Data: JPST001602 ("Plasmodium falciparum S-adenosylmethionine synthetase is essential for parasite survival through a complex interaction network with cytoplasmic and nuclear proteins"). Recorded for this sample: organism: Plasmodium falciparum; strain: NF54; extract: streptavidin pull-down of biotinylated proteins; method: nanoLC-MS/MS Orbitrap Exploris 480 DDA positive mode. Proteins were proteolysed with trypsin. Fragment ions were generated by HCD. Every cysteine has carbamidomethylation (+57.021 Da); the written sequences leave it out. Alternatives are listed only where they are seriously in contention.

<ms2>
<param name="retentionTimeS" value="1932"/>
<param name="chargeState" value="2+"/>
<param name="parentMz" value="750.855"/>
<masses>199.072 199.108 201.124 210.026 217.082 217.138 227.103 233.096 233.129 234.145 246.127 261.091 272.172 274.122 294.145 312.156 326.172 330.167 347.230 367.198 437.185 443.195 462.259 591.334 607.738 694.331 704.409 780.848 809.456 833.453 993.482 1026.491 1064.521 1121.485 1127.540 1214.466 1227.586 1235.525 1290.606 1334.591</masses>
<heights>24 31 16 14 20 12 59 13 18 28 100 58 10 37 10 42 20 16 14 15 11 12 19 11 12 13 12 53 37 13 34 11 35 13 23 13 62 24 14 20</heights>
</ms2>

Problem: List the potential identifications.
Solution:
1. CIYACELTAFPR: 99%

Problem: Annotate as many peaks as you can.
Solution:
m/z 246.127: a2
m/z 1227.586: y10
m/z 274.122: b2
m/z 1064.521: y9
m/z 993.482: y8
m/z 833.453: y7
m/z 704.409: y6
m/z 437.185: b3
m/z 272.172: y2

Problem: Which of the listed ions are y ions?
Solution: y2, y6, y7, y8, y9 and y10.